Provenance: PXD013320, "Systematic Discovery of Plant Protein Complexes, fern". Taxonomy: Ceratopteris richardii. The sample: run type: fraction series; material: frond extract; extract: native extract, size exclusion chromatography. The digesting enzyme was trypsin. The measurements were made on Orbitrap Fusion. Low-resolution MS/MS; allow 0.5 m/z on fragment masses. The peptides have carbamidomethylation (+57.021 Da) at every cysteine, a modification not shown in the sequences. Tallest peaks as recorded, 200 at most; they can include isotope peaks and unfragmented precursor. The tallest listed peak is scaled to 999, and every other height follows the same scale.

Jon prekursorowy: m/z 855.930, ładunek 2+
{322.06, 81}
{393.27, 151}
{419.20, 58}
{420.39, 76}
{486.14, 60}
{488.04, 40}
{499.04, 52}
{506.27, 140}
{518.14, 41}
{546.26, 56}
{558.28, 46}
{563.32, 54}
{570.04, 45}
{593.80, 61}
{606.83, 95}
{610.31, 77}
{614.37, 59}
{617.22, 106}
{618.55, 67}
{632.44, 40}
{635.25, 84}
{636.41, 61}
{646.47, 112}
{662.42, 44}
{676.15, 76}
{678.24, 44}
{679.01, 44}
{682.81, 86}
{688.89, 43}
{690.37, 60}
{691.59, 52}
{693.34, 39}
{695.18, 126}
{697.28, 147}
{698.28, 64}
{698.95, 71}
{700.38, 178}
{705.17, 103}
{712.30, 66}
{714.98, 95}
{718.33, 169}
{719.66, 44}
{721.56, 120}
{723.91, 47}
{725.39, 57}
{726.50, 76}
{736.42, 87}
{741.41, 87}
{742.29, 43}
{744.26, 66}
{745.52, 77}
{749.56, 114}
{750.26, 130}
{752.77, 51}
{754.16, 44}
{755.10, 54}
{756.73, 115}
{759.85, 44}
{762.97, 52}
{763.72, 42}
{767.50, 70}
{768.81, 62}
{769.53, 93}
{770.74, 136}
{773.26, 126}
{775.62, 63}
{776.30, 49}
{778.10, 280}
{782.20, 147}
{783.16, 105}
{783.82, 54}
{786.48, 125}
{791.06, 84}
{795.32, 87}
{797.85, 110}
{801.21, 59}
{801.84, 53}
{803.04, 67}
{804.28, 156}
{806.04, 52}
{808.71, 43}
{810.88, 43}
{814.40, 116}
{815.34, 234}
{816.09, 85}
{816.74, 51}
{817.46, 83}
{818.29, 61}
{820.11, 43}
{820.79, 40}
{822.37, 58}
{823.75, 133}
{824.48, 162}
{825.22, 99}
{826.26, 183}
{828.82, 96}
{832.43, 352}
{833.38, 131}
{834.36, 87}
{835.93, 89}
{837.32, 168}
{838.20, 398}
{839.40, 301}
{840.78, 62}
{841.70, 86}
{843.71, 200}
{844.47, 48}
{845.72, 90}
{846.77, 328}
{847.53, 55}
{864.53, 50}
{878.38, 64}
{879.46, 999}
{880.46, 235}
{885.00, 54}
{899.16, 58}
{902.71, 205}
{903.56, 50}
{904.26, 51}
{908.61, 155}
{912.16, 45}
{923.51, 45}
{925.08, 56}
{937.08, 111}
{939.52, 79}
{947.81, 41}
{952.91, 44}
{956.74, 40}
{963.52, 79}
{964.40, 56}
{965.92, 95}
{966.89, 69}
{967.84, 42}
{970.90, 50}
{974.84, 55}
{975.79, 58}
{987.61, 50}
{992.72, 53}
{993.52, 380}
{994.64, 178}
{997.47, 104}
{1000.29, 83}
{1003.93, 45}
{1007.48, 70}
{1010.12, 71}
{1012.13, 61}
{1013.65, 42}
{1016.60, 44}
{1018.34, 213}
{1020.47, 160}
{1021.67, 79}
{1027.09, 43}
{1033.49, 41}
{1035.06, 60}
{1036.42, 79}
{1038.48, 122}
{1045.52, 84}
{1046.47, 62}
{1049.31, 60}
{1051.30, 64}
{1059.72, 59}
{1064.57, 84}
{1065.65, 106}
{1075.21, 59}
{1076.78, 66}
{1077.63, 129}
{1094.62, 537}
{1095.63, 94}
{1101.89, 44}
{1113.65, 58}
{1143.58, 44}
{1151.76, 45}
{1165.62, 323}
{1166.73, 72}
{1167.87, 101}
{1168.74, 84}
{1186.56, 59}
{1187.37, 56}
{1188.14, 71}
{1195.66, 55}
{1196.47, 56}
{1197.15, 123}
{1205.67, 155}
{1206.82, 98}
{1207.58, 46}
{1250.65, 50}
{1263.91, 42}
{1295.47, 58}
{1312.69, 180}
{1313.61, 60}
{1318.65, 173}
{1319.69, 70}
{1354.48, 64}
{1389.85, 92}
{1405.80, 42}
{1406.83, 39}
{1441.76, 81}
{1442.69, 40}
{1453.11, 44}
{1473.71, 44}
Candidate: GVIEM(ox)ATNPFELAFR, probability 99%
Mods: oxidation on M5 | Molecular formula: C77H119N19O23S | Calculated monoisotopic mass: 1709.8447 Da | Intensity explained: 32% | Bonds covered: 11 of 14 | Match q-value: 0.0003 | Taxon: Ceratopteris richardii | Observed mass: 1709.845 Da | Order taken from the database: G1-V2, P9-F10, F14-R15
Peak annotations: 879.46 -> y7; 1094.62 -> y9; 993.52 -> y8; 832.43 -> b8; 846.77 -> parent-H2O++; 1165.62 -> y10; 778.10 -> y13++; 880.46 -> y7 M+1; 815.34 -> b8-NH3; 1312.69 -> y11; 700.38 -> b7-H2O; 994.64 -> y8 M+1; 1318.65 -> b12; 718.33 -> b7; 1205.67 -> b11; 393.27 -> y3; 506.27 -> y4; 833.38 -> b8 M+1; 721.56 -> y12++; 814.40 -> b8-H2O; 617.22 -> b6; 1206.82 -> b11 M+1; 1095.63 -> y9 M+1; 635.25 -> y5; 322.06 -> y2; 1441.76 -> y12; 1166.73 -> y10 M+1; 1319.69 -> b12 M+1; 1313.61 -> y11 M+1; 546.26 -> b5; 1442.69 -> y12 M+1